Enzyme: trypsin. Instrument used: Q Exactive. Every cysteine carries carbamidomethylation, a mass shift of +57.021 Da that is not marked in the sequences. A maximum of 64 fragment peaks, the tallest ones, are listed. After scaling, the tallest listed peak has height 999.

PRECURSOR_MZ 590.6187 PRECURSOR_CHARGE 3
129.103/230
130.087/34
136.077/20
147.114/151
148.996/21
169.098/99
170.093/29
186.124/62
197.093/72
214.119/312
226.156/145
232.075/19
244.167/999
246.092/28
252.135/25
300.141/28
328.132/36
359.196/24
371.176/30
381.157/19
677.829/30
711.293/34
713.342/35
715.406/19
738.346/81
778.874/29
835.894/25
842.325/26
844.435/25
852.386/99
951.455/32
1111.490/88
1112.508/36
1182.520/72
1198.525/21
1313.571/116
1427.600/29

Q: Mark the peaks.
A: 147.114 = y1; 244.167 = y2; 359.196 = y3; 715.406 = y7; 844.435 = y8; 677.829 = y12++; 713.342 = y13++; 778.874 = y14++; 835.894 = y15++; 214.119 = b2; 129.103 = y1-H2O; 130.087 = y1-NH3; 226.156 = y2-H2O; 197.093 = b2-NH3; 328.132 = b3-NH3; 186.124 = a2; 232.075 = internal AC; 246.092 = internal NM; 381.157 = internal NHE

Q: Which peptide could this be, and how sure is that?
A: VNMACVNHETGVVDPK
Estimated confidence: 99%
Lower-ranked matches: n/a

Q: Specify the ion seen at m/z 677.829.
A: The peak at m/z 677.829 is the ion y12++, which here means the last 12 residues (CVNHETGVVDPK), charge 2+.

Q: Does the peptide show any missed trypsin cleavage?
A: The peptide contains none.

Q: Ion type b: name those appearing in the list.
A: b2.